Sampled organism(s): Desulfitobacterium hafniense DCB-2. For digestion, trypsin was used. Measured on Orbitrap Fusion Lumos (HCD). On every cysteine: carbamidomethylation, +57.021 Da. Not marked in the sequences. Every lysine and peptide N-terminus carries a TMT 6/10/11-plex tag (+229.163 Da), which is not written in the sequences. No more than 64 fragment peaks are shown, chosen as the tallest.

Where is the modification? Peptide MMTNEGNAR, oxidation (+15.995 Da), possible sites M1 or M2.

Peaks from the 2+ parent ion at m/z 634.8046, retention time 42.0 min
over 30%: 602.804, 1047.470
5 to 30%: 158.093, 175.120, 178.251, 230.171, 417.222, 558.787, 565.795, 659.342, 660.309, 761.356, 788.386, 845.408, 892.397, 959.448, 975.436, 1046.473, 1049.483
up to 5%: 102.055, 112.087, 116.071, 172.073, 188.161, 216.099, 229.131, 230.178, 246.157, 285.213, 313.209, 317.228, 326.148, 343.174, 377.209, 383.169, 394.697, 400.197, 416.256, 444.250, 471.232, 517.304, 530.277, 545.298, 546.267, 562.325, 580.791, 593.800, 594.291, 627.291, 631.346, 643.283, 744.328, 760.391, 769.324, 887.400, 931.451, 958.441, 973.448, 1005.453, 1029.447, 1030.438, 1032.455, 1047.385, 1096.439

Putting the modification on M1 matches b1 at 377.209 and y8 at 892.397; putting it on M2 does not. Site assignment: M1 (M(+15.99)MTNEGNAR).

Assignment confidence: secure
Explained peaks:
  102.06 immonium E
  112.09 immonium R-NH3
  158.09 y1-NH3
  175.12 y1
  229.13 y2-NH3
  230.17 tag ion
  246.16 y2
  343.17 y3-NH3
  377.21 b1
  400.20 y4-NH3
  417.22 y4
  444.25 b2-CH4SO
  545.30 b3-CH4SO
  546.27 y5
  602.80 precursor-CH4SO(2+)
  643.28 y6-NH3
  659.34 b4-CH4SO
  660.31 y6
  744.33 y7-NH3
  761.36 y7
  788.39 b5-CH4SO
  845.41 b6-CH4SO
  892.40 y8
  959.45 b7-CH4SO